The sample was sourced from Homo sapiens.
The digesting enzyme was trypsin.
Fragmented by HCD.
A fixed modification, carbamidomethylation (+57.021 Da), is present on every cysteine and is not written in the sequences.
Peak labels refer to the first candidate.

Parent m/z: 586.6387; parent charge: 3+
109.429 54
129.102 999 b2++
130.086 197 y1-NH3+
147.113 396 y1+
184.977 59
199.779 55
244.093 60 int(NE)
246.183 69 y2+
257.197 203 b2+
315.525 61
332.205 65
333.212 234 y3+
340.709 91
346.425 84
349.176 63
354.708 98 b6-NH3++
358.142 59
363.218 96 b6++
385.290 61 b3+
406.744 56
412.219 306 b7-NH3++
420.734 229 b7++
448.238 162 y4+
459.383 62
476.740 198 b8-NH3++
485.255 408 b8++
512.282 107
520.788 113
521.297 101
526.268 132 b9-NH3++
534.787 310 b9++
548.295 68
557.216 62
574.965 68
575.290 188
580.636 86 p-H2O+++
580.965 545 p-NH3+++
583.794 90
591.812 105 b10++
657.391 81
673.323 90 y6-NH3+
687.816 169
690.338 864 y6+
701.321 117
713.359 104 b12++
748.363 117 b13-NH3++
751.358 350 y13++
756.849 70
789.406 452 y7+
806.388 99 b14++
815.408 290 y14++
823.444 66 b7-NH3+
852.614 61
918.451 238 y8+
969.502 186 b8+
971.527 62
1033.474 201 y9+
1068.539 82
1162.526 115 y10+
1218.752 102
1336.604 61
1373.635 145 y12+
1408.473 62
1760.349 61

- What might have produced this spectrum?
  KKKPNEDEVNQDSVK
How sure: very strong, 99%

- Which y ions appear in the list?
  y1, y2, y3, y4, y6, y7, y8, y9, y10, y12, y13 and y14.